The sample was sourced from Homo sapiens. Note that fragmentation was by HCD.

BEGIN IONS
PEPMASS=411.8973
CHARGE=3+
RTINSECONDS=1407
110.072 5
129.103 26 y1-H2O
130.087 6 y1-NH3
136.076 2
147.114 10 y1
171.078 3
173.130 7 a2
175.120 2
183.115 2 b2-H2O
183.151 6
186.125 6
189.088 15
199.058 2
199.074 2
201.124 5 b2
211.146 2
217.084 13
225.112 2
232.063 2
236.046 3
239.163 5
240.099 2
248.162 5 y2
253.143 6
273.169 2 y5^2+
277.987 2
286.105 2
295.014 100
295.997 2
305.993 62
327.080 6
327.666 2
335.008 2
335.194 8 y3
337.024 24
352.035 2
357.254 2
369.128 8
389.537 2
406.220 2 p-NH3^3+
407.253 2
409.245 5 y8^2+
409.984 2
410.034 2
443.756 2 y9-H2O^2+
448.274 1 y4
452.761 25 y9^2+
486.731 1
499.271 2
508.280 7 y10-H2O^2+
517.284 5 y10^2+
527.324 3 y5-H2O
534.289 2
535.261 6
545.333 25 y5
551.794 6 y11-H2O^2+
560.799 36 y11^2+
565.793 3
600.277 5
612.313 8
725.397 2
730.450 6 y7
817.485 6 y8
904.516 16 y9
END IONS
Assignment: LSESSGKPLSTK - 99%
Molecular formula: C52H92N14O20; Protein match: Mitotic interactor and substrate of PLK1 (MISP, Q8IVT2); Observed mass: 1232.670 Da